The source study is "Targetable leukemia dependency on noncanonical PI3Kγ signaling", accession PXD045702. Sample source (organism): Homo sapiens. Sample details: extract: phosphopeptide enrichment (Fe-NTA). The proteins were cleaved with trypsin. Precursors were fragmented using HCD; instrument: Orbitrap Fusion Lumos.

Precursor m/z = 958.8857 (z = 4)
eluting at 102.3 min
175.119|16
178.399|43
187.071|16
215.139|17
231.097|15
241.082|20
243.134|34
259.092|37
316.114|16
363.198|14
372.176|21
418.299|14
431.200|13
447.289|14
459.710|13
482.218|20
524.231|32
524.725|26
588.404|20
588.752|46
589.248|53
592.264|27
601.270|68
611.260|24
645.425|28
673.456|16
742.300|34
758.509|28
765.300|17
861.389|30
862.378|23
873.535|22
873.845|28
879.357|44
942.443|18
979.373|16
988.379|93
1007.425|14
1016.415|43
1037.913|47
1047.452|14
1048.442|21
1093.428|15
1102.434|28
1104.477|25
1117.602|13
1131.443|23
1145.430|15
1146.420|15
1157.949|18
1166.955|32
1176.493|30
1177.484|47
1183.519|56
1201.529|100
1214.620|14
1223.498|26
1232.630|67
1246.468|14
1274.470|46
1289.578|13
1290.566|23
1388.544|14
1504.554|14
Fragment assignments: 175.12 y1, 316.11 int EGE, 372.18 int EEI, 482.22 y3, 611.26 y4, 742.30 y5, 861.39 b5-H3PO4, 873.85 y13(2+), 879.36 y6, 979.37 y16-H2O(2+), 988.38 y16(2+), 1016.42 y7, 1037.91 y17(2+), 1047.45 b7-H3PO4, 1093.43 y18-H2O(2+), 1102.43 y18(2+), 1131.44 y8, 1145.43 b7, 1157.95 y19-H2O(2+), 1166.96 y19(2+), 1176.49 b8-H3PO4, 1223.50 y20(2+), 1246.47 y9, 1274.47 b8, 1289.58 b9-H3PO4, 1504.55 y11
Plausible peptides: {"[+304.2071]-EDNS[+79.9663]EGEEILEEVGGDLEEEDDHHMEFC[+57.0215]R": 0.90}
Calculated mass: 3831.5362 Da
Precursor mass error: -5.9 ppm
Species: Homo sapiens
Order taken from the database: E1-E7, G14-D16, L17-E18, F27-C28